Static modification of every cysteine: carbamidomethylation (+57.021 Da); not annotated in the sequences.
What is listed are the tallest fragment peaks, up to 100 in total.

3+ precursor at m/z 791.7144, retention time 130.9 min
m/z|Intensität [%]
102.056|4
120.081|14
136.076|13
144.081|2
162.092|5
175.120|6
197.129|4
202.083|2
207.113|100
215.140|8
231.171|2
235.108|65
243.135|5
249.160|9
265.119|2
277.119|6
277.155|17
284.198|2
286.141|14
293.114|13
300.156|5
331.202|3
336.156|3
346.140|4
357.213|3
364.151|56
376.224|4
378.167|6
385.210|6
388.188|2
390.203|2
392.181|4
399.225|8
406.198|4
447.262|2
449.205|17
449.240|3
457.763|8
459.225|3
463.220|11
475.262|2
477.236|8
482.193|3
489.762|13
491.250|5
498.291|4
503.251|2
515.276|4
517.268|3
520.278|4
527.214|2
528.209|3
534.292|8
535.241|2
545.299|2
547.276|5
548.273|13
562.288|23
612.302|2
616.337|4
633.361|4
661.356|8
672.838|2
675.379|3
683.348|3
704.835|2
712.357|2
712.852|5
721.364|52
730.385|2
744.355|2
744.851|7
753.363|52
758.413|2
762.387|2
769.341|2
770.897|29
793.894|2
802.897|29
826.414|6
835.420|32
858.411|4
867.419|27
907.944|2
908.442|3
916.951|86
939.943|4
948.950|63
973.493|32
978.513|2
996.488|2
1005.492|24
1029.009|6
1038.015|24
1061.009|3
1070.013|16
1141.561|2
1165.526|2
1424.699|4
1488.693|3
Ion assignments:
y1 175.12
y4 475.26
y6 675.38
y8 978.51
y8++ 489.76
y9++ 547.28
y11++ 704.84
y12++ 753.36
y13++ 802.90
y14++ 867.42
y15++ 948.95
y16++ 1005.49
y17++ 1070.01
b2 235.11
b3 364.15
b4 477.24
b6 769.34
y7-CH4SO 758.41
y8-CH4SO++ 457.76
y9-CH4SO++ 515.28
y11-CH4SO++ 672.84
y12-NH3 1488.69
y12-CH4SO++ 721.36
y12-H2O++ 744.36
y12-NH3++ 744.85
y13-CH4SO++ 770.90
y13-H2O++ 793.89
y14-CH4SO++ 835.42
y14-H2O++ 858.41
y15-CH4SO++ 916.95
y15-H2O++ 939.94
y16-CH4SO++ 973.49
y16-H2O++ 996.49
y17-CH4SO++ 1038.02
y17-H2O++ 1061.01
b3-H2O 346.14
b4-H2O 459.23
a2 207.11
a3 336.16
a4 449.24
internal VP 197.13
internal NS 202.08
internal EI-CO 215.14
internal EI 243.14
internal IY-CO 249.16
internal YE-CO 265.12
internal FE 277.12
internal IY 277.16
internal YE 293.11
internal EIY-H2O 388.19
internal FEI 390.20
internal YEV 392.18
internal EIY 406.20
internal PWED 528.21
internal EIYE 535.24
imm. E 102.06
imm. F 120.08
imm. Y 136.08
Suggested sequence: SFEIYEVPWEDRM(+15.99)SLVNSR (prob. 98%)
Mods: oxidation on M13
Formula: C105H157N27O34S
Mass error: +4.5 ppm
Share of listed intensity explained: 81%
Neutral mass: 2372.121 Da
Residues the ladder does not order: S1-F2, W9-E10, R12-M13, S14-L15, V16-S18

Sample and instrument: Source species: Homo sapiens. Recorded for this sample: material: stimulated saliva; extract: LysC and trypsin digest; method: nano-LC C18 reversed phase, Q Exactive HF, top12 DDA HCD. Fragmentation by HCD.